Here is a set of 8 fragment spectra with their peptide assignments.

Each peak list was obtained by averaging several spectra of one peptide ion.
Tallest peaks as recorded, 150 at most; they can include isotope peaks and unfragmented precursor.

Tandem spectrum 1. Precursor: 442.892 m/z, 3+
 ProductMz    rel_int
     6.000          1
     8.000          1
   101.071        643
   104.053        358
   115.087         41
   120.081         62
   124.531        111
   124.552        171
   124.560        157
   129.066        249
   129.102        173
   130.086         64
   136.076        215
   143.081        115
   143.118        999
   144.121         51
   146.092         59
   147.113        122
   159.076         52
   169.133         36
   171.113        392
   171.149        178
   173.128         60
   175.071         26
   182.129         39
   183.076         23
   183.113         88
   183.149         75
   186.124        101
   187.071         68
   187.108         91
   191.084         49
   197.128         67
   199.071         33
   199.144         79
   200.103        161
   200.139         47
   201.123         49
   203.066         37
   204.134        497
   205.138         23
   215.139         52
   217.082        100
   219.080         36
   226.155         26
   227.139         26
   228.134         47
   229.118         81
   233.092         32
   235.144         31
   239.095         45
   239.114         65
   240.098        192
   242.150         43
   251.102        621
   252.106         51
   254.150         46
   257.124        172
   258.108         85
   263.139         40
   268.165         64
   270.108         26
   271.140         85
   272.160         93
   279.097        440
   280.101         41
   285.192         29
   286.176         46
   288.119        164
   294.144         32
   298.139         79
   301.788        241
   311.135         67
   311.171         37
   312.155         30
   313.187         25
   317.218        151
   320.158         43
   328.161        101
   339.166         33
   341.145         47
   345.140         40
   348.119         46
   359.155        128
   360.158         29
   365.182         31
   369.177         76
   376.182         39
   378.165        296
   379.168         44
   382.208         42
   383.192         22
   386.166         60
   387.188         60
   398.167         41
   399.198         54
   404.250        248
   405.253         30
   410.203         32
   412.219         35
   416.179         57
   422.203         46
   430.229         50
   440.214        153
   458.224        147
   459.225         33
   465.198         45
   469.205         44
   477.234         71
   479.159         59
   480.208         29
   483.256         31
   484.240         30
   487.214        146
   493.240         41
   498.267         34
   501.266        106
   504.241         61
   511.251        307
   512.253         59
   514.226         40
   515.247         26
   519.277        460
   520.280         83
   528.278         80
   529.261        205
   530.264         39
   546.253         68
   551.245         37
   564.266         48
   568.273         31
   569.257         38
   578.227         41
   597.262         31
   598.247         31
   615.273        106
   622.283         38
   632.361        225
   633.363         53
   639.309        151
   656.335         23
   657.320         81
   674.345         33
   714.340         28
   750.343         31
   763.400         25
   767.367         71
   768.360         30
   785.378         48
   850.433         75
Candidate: DYVVSMLDSLGK
ID confidence: secure, 99%
Explained intensity: 34% | Cleavages seen: 10 of 11
Peaks accounted for:
104.05	immonium M
129.10	y1-H2O
130.09	y1-NH3
136.08	immonium Y
147.11	y1
186.12	y2-H2O
187.11	y2-NH3
204.13	y2
205.14	y2 13C
251.10	a2
252.11	a2 13C
268.17	int VVS-H2O
279.10	b2
280.10	b2 13C
286.18	int VVS
317.22	y3
360.16	int MLD
378.17	b3
379.17	b3 13C
382.21	y7++
404.25	y4
405.25	y4 13C
477.23	b4
501.27	y5-H2O
519.28	y5
520.28	y5 13C
546.25	b5-H2O
564.27	b5
632.36	y6
633.36	y6 13C
763.40	y7
850.43	y8

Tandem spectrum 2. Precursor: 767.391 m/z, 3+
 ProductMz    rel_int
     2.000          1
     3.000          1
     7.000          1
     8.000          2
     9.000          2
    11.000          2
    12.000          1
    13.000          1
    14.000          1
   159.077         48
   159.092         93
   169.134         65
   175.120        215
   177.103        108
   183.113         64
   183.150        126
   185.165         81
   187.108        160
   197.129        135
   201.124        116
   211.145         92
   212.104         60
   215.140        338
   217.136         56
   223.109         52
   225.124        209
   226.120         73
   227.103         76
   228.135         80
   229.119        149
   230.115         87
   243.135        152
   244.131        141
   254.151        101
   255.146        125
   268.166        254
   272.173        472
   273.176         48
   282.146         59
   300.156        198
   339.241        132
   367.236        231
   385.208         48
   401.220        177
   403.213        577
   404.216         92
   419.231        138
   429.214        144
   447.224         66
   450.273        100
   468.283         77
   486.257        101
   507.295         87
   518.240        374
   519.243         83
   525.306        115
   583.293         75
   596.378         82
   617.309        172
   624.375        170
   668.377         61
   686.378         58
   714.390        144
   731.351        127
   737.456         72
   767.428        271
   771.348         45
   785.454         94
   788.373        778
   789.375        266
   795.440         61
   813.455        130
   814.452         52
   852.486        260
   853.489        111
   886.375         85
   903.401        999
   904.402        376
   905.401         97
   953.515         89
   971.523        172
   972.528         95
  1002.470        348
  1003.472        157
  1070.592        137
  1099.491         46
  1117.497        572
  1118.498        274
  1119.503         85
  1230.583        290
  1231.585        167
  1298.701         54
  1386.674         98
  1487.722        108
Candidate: ELGFPGLVTGVLDVDGNVDMPR
ID confidence: secure, 99%
Explained intensity: 76% | Cleavages seen: 18 of 21
Peaks accounted for:
159.08	int TG
175.12	y1
183.11	int VT-H2O
201.12	int VT
215.14	a2
225.12	b2-H2O
229.12	int LD
243.14	b2
255.15	y2-NH3
268.17	int PGL
272.17	y2
273.18	y2 13C
282.15	b3-H2O
300.16	b3
367.24	int PGLV
385.21	y3-H2O
403.21	y3
404.22	y3 13C
419.23	a4
429.21	b4-H2O
447.22	b4
468.28	int PGLVT
518.24	y4
519.24	y4 13C
525.31	int PGLVTG
583.29	b6-H2O
617.31	y5
714.39	b7
731.35	y6
771.35	y7-NH3
785.45	a8
788.37	y7
789.38	y7 13C
795.44	b8-H2O
813.46	b8
814.45	b8 13C
886.38	y8-NH3
903.40	y8
904.40	y8 13C
905.40	y8 13C2
953.52	b10-H2O
971.52	b10
972.53	b10 13C
1002.47	y9
1003.47	y9 13C
1070.59	b11
1099.49	y10-H2O
1117.50	y10
1118.50	y10 13C
1119.50	y10 13C2
1230.58	y11
1231.59	y11 13C
1298.70	b13
1386.67	y13
1487.72	y14

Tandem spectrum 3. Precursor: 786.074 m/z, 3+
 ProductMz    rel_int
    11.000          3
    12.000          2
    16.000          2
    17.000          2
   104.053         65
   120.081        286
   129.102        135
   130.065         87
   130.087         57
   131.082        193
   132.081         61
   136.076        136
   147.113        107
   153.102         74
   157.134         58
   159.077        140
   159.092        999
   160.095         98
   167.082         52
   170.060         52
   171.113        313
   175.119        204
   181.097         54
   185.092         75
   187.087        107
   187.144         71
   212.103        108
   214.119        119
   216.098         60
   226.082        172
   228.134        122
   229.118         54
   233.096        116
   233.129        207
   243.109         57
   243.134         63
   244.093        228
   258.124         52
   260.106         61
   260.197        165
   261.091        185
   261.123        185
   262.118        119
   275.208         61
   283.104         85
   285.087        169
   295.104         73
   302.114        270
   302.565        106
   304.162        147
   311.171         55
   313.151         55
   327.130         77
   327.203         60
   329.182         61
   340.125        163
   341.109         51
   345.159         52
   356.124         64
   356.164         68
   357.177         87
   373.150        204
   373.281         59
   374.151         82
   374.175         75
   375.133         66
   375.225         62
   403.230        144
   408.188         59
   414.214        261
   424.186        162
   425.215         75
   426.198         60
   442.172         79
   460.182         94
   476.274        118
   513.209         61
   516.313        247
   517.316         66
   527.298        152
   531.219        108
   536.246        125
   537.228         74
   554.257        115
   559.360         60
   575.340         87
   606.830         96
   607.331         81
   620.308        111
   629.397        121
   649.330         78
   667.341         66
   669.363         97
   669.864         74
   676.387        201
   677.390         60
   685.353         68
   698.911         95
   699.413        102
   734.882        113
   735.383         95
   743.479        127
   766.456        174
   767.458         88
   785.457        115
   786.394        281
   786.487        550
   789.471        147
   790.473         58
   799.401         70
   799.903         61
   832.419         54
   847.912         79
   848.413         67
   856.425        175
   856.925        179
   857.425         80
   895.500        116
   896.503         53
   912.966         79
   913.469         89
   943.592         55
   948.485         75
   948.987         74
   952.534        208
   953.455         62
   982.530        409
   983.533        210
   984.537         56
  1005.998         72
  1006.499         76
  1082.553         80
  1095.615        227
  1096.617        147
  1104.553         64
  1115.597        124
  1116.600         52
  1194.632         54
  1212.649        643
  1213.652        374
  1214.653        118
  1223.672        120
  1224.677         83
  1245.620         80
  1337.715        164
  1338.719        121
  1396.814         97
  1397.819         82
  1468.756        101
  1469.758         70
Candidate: ENGGLTLFNPTPYYLTVTDLK
ID confidence: secure, 99%
Explained intensity: 27% | Cleavages seen: 13 of 20
Peaks accounted for:
120.08	immonium F
129.10	y1-H2O
130.09	y1-NH3
136.08	immonium Y
147.11	y1
216.10	a2
226.08	b2-H2O
228.13	int GGL
244.09	b2
260.20	y2
283.10	b3-H2O
313.15	int NPT
329.18	int GGLT
340.13	b4-H2O
341.11	b4-NH3
375.23	y3
424.19	int PYY
476.27	y4
554.26	b6-H2O
575.34	y5
606.83	y10++
607.33	y10++ 13C
667.34	b7-H2O
676.39	y6
677.39	y6 13C
685.35	b7
789.47	y7
790.47	y7 13C
832.42	b8
952.53	y8
1115.60	y9
1116.60	y9 13C
1194.63	y10-H2O
1212.65	y10
1213.65	y10 13C
1214.65	y10 13C2

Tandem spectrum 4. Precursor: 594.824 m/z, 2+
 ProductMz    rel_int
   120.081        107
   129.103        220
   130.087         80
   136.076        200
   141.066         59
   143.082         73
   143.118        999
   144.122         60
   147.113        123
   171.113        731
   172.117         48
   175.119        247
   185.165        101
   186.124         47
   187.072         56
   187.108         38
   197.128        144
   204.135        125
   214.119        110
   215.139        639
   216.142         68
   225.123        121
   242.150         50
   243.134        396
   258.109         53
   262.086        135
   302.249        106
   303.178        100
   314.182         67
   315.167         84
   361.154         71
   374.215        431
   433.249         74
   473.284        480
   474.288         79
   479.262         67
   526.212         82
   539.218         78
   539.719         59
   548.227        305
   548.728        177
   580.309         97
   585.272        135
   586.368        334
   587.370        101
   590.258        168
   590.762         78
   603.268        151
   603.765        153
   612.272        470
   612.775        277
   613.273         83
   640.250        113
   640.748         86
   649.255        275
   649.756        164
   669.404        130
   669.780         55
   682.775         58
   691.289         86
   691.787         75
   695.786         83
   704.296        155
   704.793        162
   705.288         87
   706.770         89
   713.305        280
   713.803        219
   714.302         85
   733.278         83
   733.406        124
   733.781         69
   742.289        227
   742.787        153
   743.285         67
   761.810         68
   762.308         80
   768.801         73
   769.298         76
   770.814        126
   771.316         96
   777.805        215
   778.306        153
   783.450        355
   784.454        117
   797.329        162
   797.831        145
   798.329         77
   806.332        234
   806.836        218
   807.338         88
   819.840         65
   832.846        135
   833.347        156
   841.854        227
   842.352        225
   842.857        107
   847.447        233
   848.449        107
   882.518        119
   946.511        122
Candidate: ELVNM(+15.99)IVAQR
ID confidence: secure, 99%
Explained intensity: 28% | Cleavages seen: 8 of 9
Peaks accounted for:
175.12	y1
215.14	a2
216.14	a2 13C
225.12	b2-H2O
243.13	b2
303.18	y2
361.15	int VNM(+15.99)
374.22	y3
473.28	y4
474.29	y4 13C
585.27	b5-H2O
586.37	y5
587.37	y5 13C
669.40	y6-CH4SO
733.41	y6
783.45	y7-CH4SO
784.45	y7-CH4SO 13C
847.45	y7
848.45	y7 13C
882.52	y8-CH4SO
946.51	y8

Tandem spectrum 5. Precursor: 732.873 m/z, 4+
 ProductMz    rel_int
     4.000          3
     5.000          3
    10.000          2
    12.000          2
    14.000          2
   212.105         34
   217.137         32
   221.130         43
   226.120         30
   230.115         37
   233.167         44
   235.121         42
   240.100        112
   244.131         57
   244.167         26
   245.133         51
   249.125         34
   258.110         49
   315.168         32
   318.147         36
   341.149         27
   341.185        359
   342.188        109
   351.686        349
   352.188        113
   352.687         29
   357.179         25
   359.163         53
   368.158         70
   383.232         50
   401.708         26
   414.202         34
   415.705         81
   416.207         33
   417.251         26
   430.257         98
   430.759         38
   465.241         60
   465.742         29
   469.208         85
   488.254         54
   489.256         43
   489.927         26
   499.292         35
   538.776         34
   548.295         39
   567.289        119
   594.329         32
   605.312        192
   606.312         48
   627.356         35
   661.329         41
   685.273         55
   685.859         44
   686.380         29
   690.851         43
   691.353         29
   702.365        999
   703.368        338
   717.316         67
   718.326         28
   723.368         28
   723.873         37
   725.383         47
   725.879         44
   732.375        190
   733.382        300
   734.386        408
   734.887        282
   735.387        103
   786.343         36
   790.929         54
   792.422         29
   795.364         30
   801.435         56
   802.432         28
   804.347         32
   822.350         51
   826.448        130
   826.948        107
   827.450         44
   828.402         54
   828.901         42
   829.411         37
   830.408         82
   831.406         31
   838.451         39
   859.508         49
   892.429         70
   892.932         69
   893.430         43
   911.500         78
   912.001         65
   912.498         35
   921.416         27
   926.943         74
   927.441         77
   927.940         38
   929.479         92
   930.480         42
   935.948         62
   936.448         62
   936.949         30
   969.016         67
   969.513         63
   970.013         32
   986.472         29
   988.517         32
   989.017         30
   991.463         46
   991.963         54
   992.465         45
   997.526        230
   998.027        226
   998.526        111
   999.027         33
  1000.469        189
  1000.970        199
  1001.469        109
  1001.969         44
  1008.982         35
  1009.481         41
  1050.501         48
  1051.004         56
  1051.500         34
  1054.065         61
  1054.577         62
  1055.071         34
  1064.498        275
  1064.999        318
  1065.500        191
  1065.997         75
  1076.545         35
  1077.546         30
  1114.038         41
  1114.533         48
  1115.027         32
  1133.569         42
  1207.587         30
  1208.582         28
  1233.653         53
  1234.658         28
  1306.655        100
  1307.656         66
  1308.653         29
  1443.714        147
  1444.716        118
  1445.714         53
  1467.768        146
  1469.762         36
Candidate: EQQTSTFLGN(+0.98)GIAIPHGTTDTRDQVLK
ID confidence: probable, 90%
Explained intensity: 24% | Cleavages seen: 12 of 26
Peaks accounted for:
230.12	a2
240.10	b2-H2O
244.17	y4++
258.11	b2
357.18	int N(+0.98)GIA
368.16	b3-H2O
430.26	y7++
430.76	y7++ 13C
469.21	b4-H2O
489.93	y13+++
685.86	y12++
725.38	y13-H2O++
725.88	y13-H2O++ 13C
790.93	y14++
826.45	y15++
826.95	y15++ 13C
827.45	y15++ 13C2
859.51	y7
911.50	y17++
912.00	y17++ 13C
912.50	y17++ 13C2
969.02	y18++
969.51	y18++ 13C
970.01	y18++ 13C2
988.52	y19-H2O++
989.02	y19-H2O++ 13C
997.53	y19++
998.03	y19++ 13C
998.53	y19++ 13C2
999.03	y19++ 13C3
1054.07	y20++
1054.58	y20++ 13C
1055.07	y20++ 13C2
1233.65	y11
1234.66	y11 13C
1443.71	b14-H2O
1444.72	b14-H2O 13C
1445.71	b14-H2O 13C2
1467.77	y13

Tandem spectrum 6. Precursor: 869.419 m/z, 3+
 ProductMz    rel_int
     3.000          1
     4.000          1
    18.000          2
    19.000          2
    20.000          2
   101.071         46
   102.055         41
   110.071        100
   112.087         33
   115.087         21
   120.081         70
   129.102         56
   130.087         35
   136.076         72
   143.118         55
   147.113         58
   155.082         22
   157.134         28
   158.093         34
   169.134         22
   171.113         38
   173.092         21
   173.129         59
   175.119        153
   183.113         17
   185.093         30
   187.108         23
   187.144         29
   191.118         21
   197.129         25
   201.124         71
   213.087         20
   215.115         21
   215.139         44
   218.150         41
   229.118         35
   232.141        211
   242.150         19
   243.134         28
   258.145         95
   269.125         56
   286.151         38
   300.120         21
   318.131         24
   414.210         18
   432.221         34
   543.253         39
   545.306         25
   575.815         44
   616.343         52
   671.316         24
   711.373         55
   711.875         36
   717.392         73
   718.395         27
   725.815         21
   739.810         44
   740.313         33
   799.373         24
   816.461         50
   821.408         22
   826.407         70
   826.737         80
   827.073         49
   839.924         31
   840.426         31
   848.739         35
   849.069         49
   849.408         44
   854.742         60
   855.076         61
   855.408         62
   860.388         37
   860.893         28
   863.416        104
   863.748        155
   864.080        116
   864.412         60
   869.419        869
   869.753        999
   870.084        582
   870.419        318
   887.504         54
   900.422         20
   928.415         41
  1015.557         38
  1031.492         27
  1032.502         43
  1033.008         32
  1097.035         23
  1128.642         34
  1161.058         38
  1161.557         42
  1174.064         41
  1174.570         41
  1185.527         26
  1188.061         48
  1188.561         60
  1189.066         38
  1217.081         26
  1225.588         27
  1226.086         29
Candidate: ERQEQQEQEAAELQAVTAIAEGR plus a sodium ion in place of a proton (+21.982 Da), site not determined
ID confidence: secure, 99%
Peaks accounted for:
101.07	immonium Q
102.06	a1
112.09	immonium R-NH3
143.12	int AV-CO
155.08	int TA-H2O
158.09	y1-NH3
171.11	int AV
173.09	int TA
173.13	int VT-CO
175.12	y1
183.11	int VT-H2O
201.12	int VT
215.12	y2-NH3
232.14	y2
242.15	int LQ
269.13	b2-NH3
286.15	b2
414.21	b3
432.22	y4
543.25	b4
545.31	y5
616.34	y6
671.32	b5
711.37	y14++
711.88	y14++ 13C
717.39	y7
718.40	y7 13C
739.81	b12++
740.31	b12++ 13C
799.37	b6
816.46	y8
826.41	y22+++
826.74	y22+++ 13C
827.07	y22+++ 13C2
839.92	y16++
840.43	y16++ 13C
860.39	b14++
860.89	b14++ 13C
863.42	prec-H2O+++
863.75	prec-H2O+++ 13C
864.08	prec-H2O+++ 13C2
864.41	prec-H2O+++ 13C3
869.42	prec+++
869.75	prec+++ 13C
870.08	prec+++ 13C2
870.42	prec+++ 13C3
887.50	y9
900.42	a7
928.42	b7
1015.56	y10
1032.50	y19++
1033.01	y19++ 13C
1097.04	y20++
1128.64	y11
1161.06	y21++
1161.56	y21++ 13C
1185.53	b9
1188.06	b21++
1188.56	b21++ 13C
1189.07	b21++ 13C2

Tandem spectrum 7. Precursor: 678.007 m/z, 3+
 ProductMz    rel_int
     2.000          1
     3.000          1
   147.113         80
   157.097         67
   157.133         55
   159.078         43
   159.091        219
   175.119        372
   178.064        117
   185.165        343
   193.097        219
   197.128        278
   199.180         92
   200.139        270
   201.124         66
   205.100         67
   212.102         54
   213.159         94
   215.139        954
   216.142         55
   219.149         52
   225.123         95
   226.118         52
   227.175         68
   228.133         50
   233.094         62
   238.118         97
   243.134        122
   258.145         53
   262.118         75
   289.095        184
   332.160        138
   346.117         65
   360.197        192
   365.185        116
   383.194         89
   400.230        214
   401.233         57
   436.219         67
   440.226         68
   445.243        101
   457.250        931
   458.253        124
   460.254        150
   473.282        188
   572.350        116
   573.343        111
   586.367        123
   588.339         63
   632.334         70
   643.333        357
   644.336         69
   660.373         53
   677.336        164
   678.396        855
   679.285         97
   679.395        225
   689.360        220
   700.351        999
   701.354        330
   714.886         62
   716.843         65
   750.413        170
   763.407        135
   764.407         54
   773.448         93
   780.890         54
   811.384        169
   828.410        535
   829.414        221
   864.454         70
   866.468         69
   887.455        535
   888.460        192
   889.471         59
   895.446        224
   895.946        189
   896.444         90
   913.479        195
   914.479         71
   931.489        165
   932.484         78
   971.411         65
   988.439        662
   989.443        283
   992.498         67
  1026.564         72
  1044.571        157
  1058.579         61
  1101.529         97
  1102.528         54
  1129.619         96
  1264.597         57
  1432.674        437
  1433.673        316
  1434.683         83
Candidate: EIGTAKPAYIC(+57.02)QGWGPQR
ID confidence: secure, 99%
Explained intensity: 63% | Cleavages seen: 12 of 17
Peaks accounted for:
159.08	int GT
159.09	immonium W
175.12	y1
200.14	int AK
215.14	a2
216.14	a2 13C
225.12	b2-H2O
226.12	int PQ
243.13	b2
289.10	int C(+57.02)Q
332.16	int PAY
346.12	int C(+57.02)QG
383.19	b4-H2O
400.23	y3
401.23	y3 13C
440.23	y4-NH3
445.24	int PAYI
457.25	y4
458.25	y4 13C
460.25	int KPAY
643.33	y5
644.34	y5 13C
700.35	y6
701.35	y6 13C
716.84	y12++
750.41	b8-H2O
780.89	y13++
811.38	y7-NH3
828.41	y7
829.41	y7 13C
895.45	y16++
895.95	y16++ 13C
896.44	y16++ 13C2
913.48	b9-H2O
914.48	b9-H2O 13C
931.49	b9
932.48	b9 13C
971.41	y8-NH3
988.44	y8
989.44	y8 13C
1026.56	b10-H2O
1044.57	b10
1101.53	y9
1102.53	y9 13C
1264.60	y10
1432.67	y12
1433.67	y12 13C
1434.68	y12 13C2

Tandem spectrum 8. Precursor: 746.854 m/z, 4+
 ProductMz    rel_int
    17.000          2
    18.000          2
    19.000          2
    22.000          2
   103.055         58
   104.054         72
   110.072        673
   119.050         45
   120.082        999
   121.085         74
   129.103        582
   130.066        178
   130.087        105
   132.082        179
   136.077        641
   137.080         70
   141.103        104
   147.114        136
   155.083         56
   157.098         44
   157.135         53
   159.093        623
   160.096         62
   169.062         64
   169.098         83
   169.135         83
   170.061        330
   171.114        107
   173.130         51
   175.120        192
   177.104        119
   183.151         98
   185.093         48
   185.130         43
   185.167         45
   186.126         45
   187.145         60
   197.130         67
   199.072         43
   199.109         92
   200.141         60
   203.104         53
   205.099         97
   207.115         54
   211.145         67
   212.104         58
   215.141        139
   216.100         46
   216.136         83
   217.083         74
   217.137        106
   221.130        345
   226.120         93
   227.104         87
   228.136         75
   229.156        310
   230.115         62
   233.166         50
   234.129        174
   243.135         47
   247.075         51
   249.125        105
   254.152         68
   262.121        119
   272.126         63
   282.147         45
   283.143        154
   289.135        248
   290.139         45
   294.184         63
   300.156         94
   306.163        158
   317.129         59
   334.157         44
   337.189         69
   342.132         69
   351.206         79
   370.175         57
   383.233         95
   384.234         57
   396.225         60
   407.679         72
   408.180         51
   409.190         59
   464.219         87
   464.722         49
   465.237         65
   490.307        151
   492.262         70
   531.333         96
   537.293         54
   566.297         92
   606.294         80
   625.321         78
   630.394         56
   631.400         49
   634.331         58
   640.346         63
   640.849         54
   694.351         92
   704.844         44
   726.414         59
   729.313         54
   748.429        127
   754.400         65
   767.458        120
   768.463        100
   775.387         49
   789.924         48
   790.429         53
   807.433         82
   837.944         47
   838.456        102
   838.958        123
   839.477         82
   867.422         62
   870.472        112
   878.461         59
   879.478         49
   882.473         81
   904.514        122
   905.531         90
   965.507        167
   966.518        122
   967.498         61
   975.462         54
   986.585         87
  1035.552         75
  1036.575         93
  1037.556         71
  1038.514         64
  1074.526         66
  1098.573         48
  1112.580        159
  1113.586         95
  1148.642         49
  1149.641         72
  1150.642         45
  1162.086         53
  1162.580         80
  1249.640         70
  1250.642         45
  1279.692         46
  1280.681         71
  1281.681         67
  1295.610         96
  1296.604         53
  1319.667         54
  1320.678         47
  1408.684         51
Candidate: E(-18.01)GIM(+15.99)DEGESLYSPAN(+0.98)IMLMHHVTAALR
ID confidence: probable, 90%
Explained intensity: 22% | Cleavages seen: 13 of 26
Peaks accounted for:
104.05	immonium M
110.07	immonium H
136.08	immonium Y
137.08	immonium Y 13C
169.06	b2
175.12	y1
254.15	a3
282.15	b3
531.33	y5
630.39	y6
640.35	y11++
640.85	y11++ 13C
704.84	y25++++
754.40	y13++
767.46	y7
768.46	y7 13C
789.92	y14++
790.43	y14++ 13C
838.46	y15++
838.96	y15++ 13C
904.51	y8
905.53	y8 13C
1035.55	y9
1148.64	y10
1279.69	y11
1280.68	y11 13C
1281.68	y11 13C2
1408.68	y25++

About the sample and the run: The sample was obtained from Escherichia coli. The fragments were produced by HCD.